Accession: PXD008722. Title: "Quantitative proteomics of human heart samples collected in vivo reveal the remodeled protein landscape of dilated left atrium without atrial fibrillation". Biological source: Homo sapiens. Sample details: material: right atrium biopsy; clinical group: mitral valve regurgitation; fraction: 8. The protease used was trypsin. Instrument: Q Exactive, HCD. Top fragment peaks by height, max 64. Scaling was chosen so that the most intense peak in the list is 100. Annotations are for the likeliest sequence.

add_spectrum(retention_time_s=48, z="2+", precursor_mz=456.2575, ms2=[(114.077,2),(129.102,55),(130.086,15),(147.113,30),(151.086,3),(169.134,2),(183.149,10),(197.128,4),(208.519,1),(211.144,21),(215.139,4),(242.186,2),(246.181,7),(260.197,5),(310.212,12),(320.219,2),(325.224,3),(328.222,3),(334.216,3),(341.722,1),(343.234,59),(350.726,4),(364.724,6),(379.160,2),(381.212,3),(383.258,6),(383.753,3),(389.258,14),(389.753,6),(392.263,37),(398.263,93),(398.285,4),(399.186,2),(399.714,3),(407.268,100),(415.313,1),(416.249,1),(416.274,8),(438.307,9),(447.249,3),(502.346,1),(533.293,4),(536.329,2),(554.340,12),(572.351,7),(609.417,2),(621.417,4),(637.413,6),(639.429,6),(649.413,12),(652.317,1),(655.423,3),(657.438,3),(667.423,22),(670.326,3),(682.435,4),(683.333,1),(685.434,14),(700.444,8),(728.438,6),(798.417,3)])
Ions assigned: {"y1": 147.113, "y2": 246.181, "y5": 670.326, "b2": 242.186, "b3": 343.234, "y1-18": 129.102, "y1-17": 130.086, "y5-18": 652.317, "b3-18": 325.224, "prec-18(2+)": 447.249}
Rank 1: KLTYC[Carbamidomethyl]VK - 55%
Measured neutral mass: 910.500 Da